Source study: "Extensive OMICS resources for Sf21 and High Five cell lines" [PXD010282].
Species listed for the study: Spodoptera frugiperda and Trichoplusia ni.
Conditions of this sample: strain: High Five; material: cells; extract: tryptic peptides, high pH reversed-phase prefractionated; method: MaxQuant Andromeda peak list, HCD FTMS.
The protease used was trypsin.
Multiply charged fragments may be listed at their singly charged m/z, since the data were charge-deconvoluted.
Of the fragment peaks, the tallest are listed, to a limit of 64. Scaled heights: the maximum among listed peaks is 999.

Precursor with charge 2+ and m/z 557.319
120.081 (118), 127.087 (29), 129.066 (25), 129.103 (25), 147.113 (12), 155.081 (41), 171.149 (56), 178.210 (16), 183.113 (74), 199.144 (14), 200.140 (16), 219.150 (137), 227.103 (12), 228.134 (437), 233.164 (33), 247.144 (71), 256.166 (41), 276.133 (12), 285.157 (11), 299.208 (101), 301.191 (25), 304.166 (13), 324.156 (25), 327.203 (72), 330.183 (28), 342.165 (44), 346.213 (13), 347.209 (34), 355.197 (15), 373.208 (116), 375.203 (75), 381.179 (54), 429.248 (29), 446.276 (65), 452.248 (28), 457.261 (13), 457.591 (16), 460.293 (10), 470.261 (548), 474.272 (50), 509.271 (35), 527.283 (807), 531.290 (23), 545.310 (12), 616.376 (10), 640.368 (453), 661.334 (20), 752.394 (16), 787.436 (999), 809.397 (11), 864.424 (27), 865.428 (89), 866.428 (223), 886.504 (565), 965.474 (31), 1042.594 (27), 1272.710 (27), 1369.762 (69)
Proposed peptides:
1. AGVVFIGPPEK (99%)
Elemental formula: C53H84N12O14
Theoretical neutral mass: 1112.6230 Da
Matched intensity: 83%
Bond coverage: 9 of 10
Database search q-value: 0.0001
Neutral mass: 1112.623 Da
Annotated peaks:
120.081 118 immonium F
127.087 29 internal GP-CO
129.066 25 b2
129.103 25 y1-H2O
147.113 12 y1
155.081 41 internal GP
171.149 56 internal VV-CO
178.210 16 unassigned
183.113 74 unassigned
199.144 14 internal VV
200.140 16 a3
219.150 137 internal VF-CO
227.103 12 internal PE
228.134 437 b3
233.164 33 unassigned
247.144 71 internal VF
256.166 41 internal GVV
276.133 12 unassigned
285.157 11 unassigned
299.208 101 a4
301.191 25 unassigned
304.166 13 unassigned
324.156 25 internal PPE
327.203 72 b4
330.183 28 unassigned
342.165 44 unassigned
346.213 13 internal VVF
347.209 34 unassigned
355.197 15 y3-H2O
373.208 116 y3
375.203 75 unassigned
381.179 54 internal GPPE
429.248 29 unassigned
446.276 65 a5
452.248 28 y4-H2O
457.261 13 unassigned
457.591 16 unassigned
460.293 10 unassigned
470.261 548 y4
474.272 50 b5
509.271 35 y5-H2O
527.283 807 y5
531.290 23 unassigned
545.310 12 unassigned
616.376 10 unassigned
640.368 453 y6
661.334 20 unassigned
752.394 16 unassigned
787.436 999 y7
809.397 11 unassigned
864.424 27 unassigned
865.428 89 unassigned
866.428 223 unassigned
886.504 565 y8
965.474 31 unassigned
1042.594 27 y10
1272.710 27 unassigned
1369.762 69 unassigned